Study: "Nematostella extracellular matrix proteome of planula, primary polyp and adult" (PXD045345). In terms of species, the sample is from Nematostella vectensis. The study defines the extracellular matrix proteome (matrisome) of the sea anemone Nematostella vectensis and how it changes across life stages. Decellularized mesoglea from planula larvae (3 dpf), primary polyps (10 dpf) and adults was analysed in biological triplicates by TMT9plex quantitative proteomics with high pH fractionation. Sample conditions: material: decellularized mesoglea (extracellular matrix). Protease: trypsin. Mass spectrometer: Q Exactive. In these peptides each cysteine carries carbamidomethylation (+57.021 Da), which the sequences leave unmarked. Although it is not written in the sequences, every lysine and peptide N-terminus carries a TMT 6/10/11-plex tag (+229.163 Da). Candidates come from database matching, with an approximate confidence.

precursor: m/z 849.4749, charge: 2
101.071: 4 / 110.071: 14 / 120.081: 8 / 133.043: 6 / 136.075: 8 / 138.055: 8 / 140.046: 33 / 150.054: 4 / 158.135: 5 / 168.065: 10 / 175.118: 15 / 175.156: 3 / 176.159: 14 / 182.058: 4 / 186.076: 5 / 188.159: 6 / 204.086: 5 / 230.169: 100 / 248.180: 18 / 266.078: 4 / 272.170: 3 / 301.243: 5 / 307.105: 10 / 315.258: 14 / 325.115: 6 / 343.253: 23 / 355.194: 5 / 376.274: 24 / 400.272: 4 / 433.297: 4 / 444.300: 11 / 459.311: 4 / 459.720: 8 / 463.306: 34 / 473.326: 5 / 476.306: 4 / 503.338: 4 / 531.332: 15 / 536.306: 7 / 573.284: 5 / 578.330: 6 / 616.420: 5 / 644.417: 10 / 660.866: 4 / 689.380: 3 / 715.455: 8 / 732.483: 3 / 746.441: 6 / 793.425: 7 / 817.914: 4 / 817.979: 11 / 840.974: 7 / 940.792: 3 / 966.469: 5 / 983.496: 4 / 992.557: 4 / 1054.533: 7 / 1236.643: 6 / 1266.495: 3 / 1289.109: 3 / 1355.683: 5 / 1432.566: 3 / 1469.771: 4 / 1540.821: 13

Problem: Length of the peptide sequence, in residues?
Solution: 11 residues long.

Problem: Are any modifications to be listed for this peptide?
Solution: Modified: yes (oxidation to kynurenine on W6).

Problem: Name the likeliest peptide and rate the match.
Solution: {"ITSIAW(+3.99)SQDSK": 0.90}

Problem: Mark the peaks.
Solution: 376.274 y1 +K, 463.306 y2 +S, 578.330 y3 +D, 793.425 y5 +SQ, 983.496 y6 +W(+3.99), 1054.533 y7 +A, 1355.683 y10 +TSI, 343.253 b1 +I, 444.300 b2 +T, 531.332 b3 +S, 644.417 b4 +I, 715.455 b5 +A, 992.557 b7 +W(+3.99)S, 966.469 y6-NH3, 1236.643 y9-H2O, 315.258 a1, 503.338 a3, 616.420 a4, 101.071 imm(Q), 230.169 intact tag

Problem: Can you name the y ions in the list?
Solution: y1, y2, y3, y5, y6, y7 and y10.

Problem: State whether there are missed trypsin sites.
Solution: It has none.

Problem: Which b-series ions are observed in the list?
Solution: b1, b2, b3, b4, b5 and b7.

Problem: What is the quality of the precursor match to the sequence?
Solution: Error -2.9 ppm vs. calculated m/z 849.4773.